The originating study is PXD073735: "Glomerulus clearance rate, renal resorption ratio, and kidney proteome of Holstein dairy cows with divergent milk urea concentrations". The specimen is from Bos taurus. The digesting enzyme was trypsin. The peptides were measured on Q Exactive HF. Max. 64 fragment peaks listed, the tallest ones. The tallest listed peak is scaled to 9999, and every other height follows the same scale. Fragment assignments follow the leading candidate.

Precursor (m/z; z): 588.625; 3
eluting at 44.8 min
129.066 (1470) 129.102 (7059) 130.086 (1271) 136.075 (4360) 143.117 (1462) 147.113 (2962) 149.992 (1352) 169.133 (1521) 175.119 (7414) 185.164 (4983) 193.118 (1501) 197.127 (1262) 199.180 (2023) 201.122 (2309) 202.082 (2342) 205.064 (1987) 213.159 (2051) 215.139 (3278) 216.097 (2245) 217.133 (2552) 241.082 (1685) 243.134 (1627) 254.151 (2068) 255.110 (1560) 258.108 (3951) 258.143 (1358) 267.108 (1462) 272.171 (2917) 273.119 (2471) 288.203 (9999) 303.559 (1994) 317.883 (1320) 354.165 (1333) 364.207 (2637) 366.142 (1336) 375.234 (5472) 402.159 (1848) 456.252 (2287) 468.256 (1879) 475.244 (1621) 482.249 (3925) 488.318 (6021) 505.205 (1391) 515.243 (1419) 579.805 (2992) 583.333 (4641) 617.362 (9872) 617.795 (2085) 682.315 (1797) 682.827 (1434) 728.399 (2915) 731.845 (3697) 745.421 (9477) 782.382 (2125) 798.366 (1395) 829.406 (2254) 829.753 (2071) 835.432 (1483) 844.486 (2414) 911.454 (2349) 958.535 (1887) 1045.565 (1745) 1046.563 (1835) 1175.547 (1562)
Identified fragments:
175.119  y(1)+
255.110  b(3)-H2O+
273.119  b(3)+
288.203  y(2)+
364.207  y(6)-H2O++
375.234  y(3)+
402.159  b(4)+
488.318  y(4)+
515.243  b(5)+
617.362  y(5)+
728.399  y(6)-NH3+
745.421  y(6)+
844.486  y(7)+
958.535  y(8)+
1045.565  y(9)+
1046.563  y(9)+ iso1
Candidate: GSQELGM[Oxidation]SNVQELSLR
Chance of being right: 99%
Mods: oxidation on M7; Chemical formula: C71H122N22O28S; Share of listed intensity explained: 39%; Bond coverage: 12 of 15; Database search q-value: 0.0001; Taxon: Bos taurus; Order not fixed by the main ion series: G1-Q3, G6-M7